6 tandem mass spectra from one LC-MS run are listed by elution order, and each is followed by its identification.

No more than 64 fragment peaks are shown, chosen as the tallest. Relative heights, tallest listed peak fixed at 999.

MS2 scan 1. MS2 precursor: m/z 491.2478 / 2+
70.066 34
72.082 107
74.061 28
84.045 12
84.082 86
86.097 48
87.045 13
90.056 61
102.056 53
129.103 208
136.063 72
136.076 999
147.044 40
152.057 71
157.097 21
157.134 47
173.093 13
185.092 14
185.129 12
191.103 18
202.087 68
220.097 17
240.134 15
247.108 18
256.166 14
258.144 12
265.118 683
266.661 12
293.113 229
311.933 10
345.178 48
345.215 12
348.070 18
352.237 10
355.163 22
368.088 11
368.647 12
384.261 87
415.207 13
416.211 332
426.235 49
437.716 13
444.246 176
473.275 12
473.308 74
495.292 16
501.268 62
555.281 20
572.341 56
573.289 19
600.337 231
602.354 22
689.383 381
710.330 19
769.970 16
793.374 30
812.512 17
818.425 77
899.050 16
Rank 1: YESEKVGVA (0.99)
Modifications: none; Theoretical neutral mass: 980.4815 Da; Precursor error: -0.4 ppm; Explained intensity: 70%; Bond coverage: 7 of 8; Protein: Synaptosomal-associated protein 29 (SNAP29, O95721); Measured neutral mass: 980.481 Da
Annotation:
- immonium V, 72.082
- immonium E-18, 84.045
- immonium K-17, 84.082
- y1, 90.056
- immonium E, 102.056
- internal VG-28, 129.103
- immonium Y, 136.076
- internal VG, 157.097
- internal EK-18, 240.134
- internal VGV, 256.166
- internal EK, 258.144
- a2, 265.118
- b2, 293.113
- internal SEK, 345.178
- y4, 345.215
- internal KVGV, 384.261
- b8-18^2+, 437.716
- internal SEKV, 444.246
- y5, 473.308
- y6, 602.354
- y7, 689.383
- b7, 793.374
- y8, 818.425

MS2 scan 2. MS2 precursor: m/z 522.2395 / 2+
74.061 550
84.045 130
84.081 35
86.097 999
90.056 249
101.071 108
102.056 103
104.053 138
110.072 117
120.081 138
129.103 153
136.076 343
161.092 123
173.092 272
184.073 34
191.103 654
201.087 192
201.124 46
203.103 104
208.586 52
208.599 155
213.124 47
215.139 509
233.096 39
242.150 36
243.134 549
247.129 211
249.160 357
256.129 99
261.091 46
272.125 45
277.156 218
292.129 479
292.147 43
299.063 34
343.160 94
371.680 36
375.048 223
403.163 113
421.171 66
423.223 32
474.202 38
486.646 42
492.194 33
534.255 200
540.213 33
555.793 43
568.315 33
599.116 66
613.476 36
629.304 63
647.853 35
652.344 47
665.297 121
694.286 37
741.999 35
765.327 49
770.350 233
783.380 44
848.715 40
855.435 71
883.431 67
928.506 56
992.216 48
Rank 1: LEYQMSTTA (0.99)
Modifications: none; Theoretical neutral mass: 1042.4641 Da; Precursor error: +0.3 ppm; Explained intensity: 61%; Bond coverage: 6 of 8; Protein: Junction plakoglobin (JUP, P14923); Measured neutral mass: 1042.464 Da
Annotation:
- immonium T, 74.061
- immonium E-18, 84.045
- immonium L/I, 86.097
- y1, 90.056
- immonium Q, 101.071
- immonium E, 102.056
- immonium M, 104.053
- immonium Y, 136.076
- y2-18, 173.092
- y2, 191.103
- internal TT, 203.103
- a2, 215.139
- b2, 243.134
- internal YQ, 292.129
- y3, 292.147
- internal EYQ-18, 403.163
- internal EYQ, 421.171
- b4, 534.255
- b5, 665.297

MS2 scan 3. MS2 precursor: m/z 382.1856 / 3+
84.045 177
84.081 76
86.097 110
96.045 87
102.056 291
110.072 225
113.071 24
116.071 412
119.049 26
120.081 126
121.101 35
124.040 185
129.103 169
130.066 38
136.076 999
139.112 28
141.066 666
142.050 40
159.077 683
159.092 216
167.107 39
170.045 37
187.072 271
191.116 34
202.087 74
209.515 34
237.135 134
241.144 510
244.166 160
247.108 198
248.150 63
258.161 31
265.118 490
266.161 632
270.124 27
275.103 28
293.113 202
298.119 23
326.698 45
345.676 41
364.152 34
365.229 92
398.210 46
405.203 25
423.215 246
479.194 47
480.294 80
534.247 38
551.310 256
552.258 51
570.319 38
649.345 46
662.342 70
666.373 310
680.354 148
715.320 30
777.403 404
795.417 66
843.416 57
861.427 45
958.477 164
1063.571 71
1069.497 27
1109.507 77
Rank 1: GEYEWVHKP (0.99)
Modifications: none; Theoretical neutral mass: 1143.5349 Da; Precursor error: +0.1 ppm; Explained intensity: 67%; Bond coverage: 7 of 8; Protein: Ribosome production factor 1 (RPF1, Q9H9Y2); Measured neutral mass: 1143.535 Da
Annotation:
- immonium E-18, 84.045
- immonium K-17, 84.081
- immonium E, 102.056
- immonium H, 110.072
- y1, 116.071
- immonium Y, 136.076
- a2, 159.077
- immonium W, 159.092
- b2, 187.072
- y3^2+, 191.116
- internal VH, 237.135
- y2, 244.166
- internal EY-28, 265.118
- internal HK, 266.161
- internal EY-18, 275.103
- internal EY, 293.113
- internal VHK, 365.229
- y6^2+, 398.210
- internal WVH, 423.215
- internal YEW, 479.194
- y4, 480.294
- internal WVHK, 551.310
- internal EWVH, 552.258
- y5-17, 649.345
- y5, 666.373
- y6-18, 777.403
- y6, 795.417
- y7, 958.477

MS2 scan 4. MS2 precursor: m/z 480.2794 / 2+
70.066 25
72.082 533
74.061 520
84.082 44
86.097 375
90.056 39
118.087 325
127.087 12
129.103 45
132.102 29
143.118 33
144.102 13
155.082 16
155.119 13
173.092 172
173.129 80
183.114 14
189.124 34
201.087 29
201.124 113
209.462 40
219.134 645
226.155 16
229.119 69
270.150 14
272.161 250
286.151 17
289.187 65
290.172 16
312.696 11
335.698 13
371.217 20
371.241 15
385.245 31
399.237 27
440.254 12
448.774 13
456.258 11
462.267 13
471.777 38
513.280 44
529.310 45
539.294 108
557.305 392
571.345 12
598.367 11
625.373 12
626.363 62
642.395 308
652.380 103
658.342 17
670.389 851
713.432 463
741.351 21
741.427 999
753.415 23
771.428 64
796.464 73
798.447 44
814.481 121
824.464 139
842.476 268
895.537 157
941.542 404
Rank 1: REIGTLATV (0.99)
Modifications: none; Theoretical neutral mass: 958.5447 Da; Precursor error: -0.5 ppm; Explained intensity: 81%; Bond coverage: 7 of 8; Protein: ABI gene family member 3 (ABI3, Q9P2A4); Measured neutral mass: 958.544 Da
Annotation:
- immonium V, 72.082
- immonium T, 74.061
- immonium L/I, 86.097
- y1, 118.087
- internal AT-18, 155.082
- internal AT, 173.092
- y2-18, 201.124
- y2, 219.134
- b5-18^2+, 270.150
- y3-18, 272.161
- b2, 286.151
- y3, 290.172
- b6^2+, 335.698
- b7^2+, 371.217
- a3, 371.241
- y4-18, 385.245
- b3, 399.237
- b4, 456.258
- a5, 529.310
- b5-18, 539.294
- b5, 557.305
- a6, 642.395
- b6-18, 652.380
- b6, 670.389
- a7, 713.432
- b7, 741.427
- a8, 814.481
- b8-18, 824.464
- b8, 842.476

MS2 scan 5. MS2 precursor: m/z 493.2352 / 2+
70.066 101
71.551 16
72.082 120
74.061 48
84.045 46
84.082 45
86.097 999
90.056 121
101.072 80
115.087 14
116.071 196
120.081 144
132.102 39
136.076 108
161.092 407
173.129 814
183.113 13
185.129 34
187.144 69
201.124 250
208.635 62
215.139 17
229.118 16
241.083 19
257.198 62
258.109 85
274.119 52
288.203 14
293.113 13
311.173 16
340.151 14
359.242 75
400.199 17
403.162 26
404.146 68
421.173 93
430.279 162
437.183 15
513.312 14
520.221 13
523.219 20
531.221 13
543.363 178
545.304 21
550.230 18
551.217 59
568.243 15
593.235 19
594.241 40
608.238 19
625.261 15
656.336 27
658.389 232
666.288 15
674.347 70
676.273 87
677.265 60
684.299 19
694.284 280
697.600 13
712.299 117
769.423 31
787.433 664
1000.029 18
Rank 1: QEYFGSLAA (0.99)
Modifications: none; Theoretical neutral mass: 984.4553 Da; Precursor error: +0.6 ppm; Explained intensity: 59%; Bond coverage: 7 of 8; Protein: Inosine triphosphate pyrophosphatase (ITPA, Q9BY32); Measured neutral mass: 984.456 Da
Annotation:
- immonium E-18, 84.045
- immonium L/I, 86.097
- y1, 90.056
- a1, 101.072
- immonium F, 120.081
- immonium Y, 136.076
- y2, 161.092
- internal SL-28, 173.129
- internal SL-18, 183.113
- internal LA, 185.129
- internal SL, 201.124
- b2-17, 241.083
- b2, 258.109
- internal EY, 293.113
- b3-18, 403.162
- b3-17, 404.146
- b3, 421.173
- b4-18, 550.230
- b4-17, 551.217
- b4, 568.243
- b5-17, 608.238
- b5, 625.261
- a6, 684.299
- b6-18, 694.284
- b6, 712.299

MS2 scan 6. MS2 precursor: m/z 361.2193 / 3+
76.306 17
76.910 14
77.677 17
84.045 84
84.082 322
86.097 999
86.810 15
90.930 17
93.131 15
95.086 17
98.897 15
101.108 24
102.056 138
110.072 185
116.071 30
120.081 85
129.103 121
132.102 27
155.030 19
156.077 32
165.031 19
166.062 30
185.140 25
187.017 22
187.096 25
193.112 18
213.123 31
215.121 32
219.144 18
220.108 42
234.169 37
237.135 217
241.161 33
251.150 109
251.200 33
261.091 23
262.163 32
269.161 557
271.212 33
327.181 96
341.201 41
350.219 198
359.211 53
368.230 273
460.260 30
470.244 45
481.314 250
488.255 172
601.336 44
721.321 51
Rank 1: KVMELLVHL (0.99)
Modifications: none; Theoretical neutral mass: 1080.6365 Da; Precursor error: -0.4 ppm; Explained intensity: 80%; Bond coverage: 6 of 8; Protein: Proteasome adapter and scaffold protein ECM29 (ECPAS, Q5VYK3); Measured neutral mass: 1080.636 Da
Annotation:
- immonium E-18, 84.045
- immonium K-17, 84.082
- immonium L/I, 86.097
- a1, 101.108
- immonium E, 102.056
- immonium H, 110.072
- y1, 132.102
- internal VH, 237.135
- y4^2+, 241.161
- y2-18, 251.150
- internal ME, 261.091
- y2, 269.161
- b3-18, 341.201
- y3-18, 350.219
- b3, 359.211
- y3, 368.230
- a4, 460.260
- b4-18, 470.244
- y4, 481.314
- b4, 488.255
- b5, 601.336

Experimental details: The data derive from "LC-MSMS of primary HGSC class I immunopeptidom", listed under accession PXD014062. Sample: Homo sapiens. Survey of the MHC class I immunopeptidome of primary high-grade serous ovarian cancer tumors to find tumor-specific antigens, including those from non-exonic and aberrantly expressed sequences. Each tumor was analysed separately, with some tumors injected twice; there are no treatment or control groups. Recorded for this sample: material: ovarian tumor tissue; clinical group: high-grade serous ovarian carcinoma; extract: MHC class I immunoprecipitated peptides (W6/32). No digest: the peptides were measured without adding a protease. The instrument was Q Exactive HF.